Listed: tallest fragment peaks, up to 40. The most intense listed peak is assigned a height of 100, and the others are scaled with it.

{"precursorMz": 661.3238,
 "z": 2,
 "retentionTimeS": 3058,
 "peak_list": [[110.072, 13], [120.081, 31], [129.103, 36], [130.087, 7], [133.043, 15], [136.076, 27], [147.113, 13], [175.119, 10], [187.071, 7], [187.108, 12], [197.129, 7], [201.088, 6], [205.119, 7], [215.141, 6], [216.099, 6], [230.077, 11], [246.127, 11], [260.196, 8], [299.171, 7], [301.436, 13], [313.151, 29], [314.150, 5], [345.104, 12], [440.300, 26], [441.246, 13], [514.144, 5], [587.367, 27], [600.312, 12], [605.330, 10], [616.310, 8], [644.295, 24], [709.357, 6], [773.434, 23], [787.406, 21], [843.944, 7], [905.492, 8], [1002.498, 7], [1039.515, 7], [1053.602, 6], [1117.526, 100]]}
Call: RIGIFGENDDVS
Confidence: fairly confident
Chemical formula: C56H88N16O21
Precursor mass error: +1.6 ppm
Backbone bonds with an ion: 5 of 11
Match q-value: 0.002
Source protein: Sarcoplasmic/endoplasmic reticulum calcium ATPase 2b isoform X1 (atp2a2b, A0ACD6B7I4)
Organism: Danio rerio
Peptide ends: one end was not made by the enzyme
Order not shown by the fragments: R1-I4, G6-E7, N8-D9, V11-S12
Marked peaks:
120.081,imm(F)
187.108,y2-H2O
205.119,y2
345.104,internal-NDD
440.300,b4
587.367,b5
773.434,b7
1002.498,b9
1117.526,b10

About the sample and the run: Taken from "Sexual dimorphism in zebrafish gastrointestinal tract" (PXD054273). Sample species: Danio rerio. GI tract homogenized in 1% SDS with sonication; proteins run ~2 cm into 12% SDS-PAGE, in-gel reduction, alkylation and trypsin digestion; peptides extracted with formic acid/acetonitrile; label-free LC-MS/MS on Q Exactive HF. Peptides were generated by digestion with trypsin. Spectra were acquired by HCD fragmentation; the instrument was Q Exactive HF.